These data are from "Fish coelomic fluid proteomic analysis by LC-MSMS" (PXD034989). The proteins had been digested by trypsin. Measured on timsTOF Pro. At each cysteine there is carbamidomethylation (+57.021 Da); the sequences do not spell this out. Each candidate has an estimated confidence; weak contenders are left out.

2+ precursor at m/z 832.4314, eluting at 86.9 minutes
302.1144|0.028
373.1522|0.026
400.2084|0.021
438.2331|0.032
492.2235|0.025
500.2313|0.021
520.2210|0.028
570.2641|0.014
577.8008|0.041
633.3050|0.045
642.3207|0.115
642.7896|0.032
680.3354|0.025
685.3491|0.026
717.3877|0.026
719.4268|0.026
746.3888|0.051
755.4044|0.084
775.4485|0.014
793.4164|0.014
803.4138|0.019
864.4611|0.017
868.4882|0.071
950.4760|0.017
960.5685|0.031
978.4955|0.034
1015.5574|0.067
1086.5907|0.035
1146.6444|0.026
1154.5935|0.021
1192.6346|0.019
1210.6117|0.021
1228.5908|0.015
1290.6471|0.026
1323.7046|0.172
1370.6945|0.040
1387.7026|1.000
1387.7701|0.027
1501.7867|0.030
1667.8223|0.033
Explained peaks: 438.2331 [y3 +YQK], 642.3207 [y5 +GF], 755.4044 [y6 +L], 868.4882 [y7 +L], 1015.5574 [y8 +F], 1086.5907 [y9 +A], 1290.6471 [y11 +GM[+15.9949]], 1387.7026 [y12 +P], 1323.7046 [y12-64], 302.1144 [internal-PGM[+15.9949]], 373.1522 [internal-PGM[+15.9949]A], 520.2210 [internal-PGM[+15.9949]AF], 633.3050 [internal-PGM[+15.9949]AFL]
What it could be:
1. YIPGM[+15.9949]AFLLGFYQK [almost certain]
Chemical formula: C82H118N16O19S; Calculated mass: 1662.8480 Da; Precursor error: +0.2 ppm; Bonds covered: 8 of 13; Residues the ladder does not order: Y1-I2, G4-M5, G10-F11, Y12-K14